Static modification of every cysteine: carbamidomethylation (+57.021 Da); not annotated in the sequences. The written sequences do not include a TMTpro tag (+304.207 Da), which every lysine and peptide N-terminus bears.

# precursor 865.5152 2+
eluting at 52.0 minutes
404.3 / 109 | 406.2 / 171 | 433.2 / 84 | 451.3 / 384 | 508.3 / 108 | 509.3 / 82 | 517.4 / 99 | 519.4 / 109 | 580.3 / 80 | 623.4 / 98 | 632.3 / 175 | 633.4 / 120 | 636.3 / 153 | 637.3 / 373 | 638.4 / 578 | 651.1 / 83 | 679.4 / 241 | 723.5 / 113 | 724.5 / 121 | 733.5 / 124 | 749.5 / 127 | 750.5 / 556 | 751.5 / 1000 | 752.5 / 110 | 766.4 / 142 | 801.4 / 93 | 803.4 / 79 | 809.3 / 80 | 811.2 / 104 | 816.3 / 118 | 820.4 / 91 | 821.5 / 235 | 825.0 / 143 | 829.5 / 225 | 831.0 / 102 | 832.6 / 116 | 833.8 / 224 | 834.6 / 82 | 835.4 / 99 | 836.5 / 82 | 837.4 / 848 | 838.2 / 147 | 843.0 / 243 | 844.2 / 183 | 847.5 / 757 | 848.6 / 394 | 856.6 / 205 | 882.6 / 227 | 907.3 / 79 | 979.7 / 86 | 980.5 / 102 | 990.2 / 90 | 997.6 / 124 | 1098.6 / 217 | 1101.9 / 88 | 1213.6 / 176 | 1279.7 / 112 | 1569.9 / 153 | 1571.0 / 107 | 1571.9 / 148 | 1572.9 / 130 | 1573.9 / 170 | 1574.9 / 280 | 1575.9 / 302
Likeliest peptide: TLLTDSATTAK (confidence 99%)
Calculated monoisotopic mass: 1729.0119 Da | Precursor mass error: +2.3 ppm | Explained intensity: 18% | Backbone bonds with an ion: 8 of 10 | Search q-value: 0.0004 | Taxon: Homo sapiens | Precursor neutral mass: 1729.016 Da | Stretches of unproven order: S6-A7, T9-A10
Peak identities:
451.3  y1
882.6  y6
1098.6  y8
856.6  p-H2O²⁺
632.3  b3
406.2  b1
733.5  b4
997.6  y7
724.5  y4
1279.7  b10
519.4  b2
980.5  y7-NH3
623.4  y3
907.3  a6

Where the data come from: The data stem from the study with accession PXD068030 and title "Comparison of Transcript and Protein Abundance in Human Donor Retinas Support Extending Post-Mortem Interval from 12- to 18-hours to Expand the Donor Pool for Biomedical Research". Derived from Homo sapiens. The sample: material: retina (macular punch inferior to fovea); mixed in multiplex: post-mortem interval 12 h and 18 h, 7 donors; fraction: high pH fraction 28% acetonitrile. Proteolytic enzyme: trypsin. For these measurements the instrument was Orbitrap Eclipse and fragmentation was done by CID. Fragments were measured at unit resolution, so match them within 0.5 m/z.